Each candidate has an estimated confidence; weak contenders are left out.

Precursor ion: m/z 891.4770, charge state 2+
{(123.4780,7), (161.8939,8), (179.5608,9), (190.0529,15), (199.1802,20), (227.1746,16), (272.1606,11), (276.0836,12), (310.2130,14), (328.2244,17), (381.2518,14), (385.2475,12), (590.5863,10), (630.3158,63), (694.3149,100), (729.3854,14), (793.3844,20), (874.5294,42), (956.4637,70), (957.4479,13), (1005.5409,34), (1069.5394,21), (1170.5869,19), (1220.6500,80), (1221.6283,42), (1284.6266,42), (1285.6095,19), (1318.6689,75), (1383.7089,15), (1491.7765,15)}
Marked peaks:
- 694.3149: y6+
- 793.3844: y7+ +V
- 956.4637: y8+ +Y
- 1069.5394: y9+ +L
- 1170.5869: y10+ +T
- 1284.6266: y11+ +N
- 1383.7089: y12+ +V
- 227.1746: b2+ +IL
- 328.2244: b3+ +T
- 1005.5409: y9-CH4SO+
- 1491.7765: y14-CH4SO+
- 310.2130: b3-H2O+
- 381.2518: b4-H2O+
- 199.1802: a2+
- 272.1606: TAV internal
- 385.2475: LTAV internal
Sequence: ILTAVNTLYVPTSM[Oxidation]SR, 0.99
Elemental formula: C78H132N20O25S | Error: +0.1 ppm | Matched intensity: 52% | Backbone bonds with an ion: 9 of 15 | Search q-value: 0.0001 | Protein: Protein bark beetle isoform X1 (LOC113497470, A0A7E5VX16) | Protein positions: 278-293 | Organism: Trichoplusia ni | Precursor neutral mass: 1780.939 Da | Residues the ladder does not order: P11-R16

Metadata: The study's record names Spodoptera frugiperda and Trichoplusia ni. Experimental condition: strain: High Five; material: cells; extract: tryptic peptides, high pH reversed-phase prefractionated; method: MaxQuant Andromeda peak list, HCD FTMS. The sample was digested using trypsin. Peaks come from MaxQuant's processed lists, in which most multiply charged fragments are given as 1+.